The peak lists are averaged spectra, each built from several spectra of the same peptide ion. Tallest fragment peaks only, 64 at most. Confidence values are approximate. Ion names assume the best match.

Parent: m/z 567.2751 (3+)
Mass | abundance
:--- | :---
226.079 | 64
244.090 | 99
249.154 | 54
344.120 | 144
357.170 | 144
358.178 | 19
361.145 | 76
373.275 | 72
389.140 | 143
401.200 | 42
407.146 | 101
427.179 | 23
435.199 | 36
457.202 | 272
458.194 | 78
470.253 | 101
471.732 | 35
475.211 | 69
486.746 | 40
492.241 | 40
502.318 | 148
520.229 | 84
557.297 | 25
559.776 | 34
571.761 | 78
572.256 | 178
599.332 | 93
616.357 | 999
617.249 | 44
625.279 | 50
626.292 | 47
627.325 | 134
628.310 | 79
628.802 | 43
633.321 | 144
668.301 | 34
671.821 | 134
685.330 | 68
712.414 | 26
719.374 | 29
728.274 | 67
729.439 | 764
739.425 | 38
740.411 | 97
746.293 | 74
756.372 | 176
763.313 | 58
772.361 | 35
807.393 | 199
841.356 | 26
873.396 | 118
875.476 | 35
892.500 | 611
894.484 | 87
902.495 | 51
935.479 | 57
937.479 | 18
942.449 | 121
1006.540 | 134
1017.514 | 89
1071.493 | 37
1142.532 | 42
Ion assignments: 427.179 b_4-H2O, 435.199 y_3, 471.732 y_7++, 571.761 y_9++, 572.256 y_4, 628.310 y_10++, 628.802 y_10++ iso1, 668.301 y_5-NH3, 671.821 y_11++, 685.330 y_5, 756.372 y_6, 942.449 y_7, 1071.493 y_8, 1142.532 y_9
Possible peptides: {"EEVSLAEWALHC[Carbamidomethyl]QK": "99%"}
Modifications: carbamidomethylation on C12
Elemental formula: C74H114N20O24S
Backbone bonds with an ion: 9 of 13

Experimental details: The sample derives from Zea mays. Fragmentation was carried out by CID.